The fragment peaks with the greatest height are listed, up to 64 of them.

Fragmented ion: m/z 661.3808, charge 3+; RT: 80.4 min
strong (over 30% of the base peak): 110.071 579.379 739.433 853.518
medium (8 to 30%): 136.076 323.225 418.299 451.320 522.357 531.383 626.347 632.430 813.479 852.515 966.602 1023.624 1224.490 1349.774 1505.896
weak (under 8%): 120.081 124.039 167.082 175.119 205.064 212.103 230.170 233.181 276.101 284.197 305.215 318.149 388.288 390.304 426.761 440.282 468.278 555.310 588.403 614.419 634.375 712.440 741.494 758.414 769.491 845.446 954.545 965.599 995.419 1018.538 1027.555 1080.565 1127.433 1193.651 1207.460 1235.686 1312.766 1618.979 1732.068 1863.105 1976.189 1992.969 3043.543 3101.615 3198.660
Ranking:
* (+304.21)-YSALILGM(+15.99)AYGAK(+304.21) (99%)
Modified residues: a TMTpro tag on the N-terminus, oxidation on M8 and a TMTpro tag on K13
Elemental formula: C79[13C]14H150N16[15N]4O24S
Calculated monoisotopic mass: 1981.1204 Da
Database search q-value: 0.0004
Protein match: ATP synthase F(0) complex subunit e, mitochondrial (Atp5me, P29419)
Position in protein: 16-28
Taxon: Rattus norvegicus
Assignments:
- Y immonium, 136.076
- internal-GM(+15.99), 205.064
- internal-GM(+15.99)A, 276.101
- internal-ILG, 284.197
- intact tag, 305.215
- internal-LGM(+15.99), 318.149
- a(1), 440.282
- y(1), 451.320
- b(1), 468.278
- y(2), 522.357
- b(2), 555.310
- y(3), 579.379
- b(3), 626.347
- b(4), 739.433
- y(5), 813.479
- b(5), 852.515
- b(6), 965.599

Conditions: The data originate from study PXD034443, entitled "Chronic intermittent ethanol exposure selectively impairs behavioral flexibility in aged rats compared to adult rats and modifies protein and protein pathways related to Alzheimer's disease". Biological source: Rattus norvegicus. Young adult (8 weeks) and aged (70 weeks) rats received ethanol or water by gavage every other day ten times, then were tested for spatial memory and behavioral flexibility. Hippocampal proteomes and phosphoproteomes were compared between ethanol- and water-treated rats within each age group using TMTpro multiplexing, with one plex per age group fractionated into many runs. Recorded for this sample: material: hippocampus; time: young adult (8 weeks old at start); tmt mix: ethanol gavage and water gavage rats; fraction: 20. Enzyme used for proteolysis: trypsin. Instrument for these spectra: Q Exactive HF.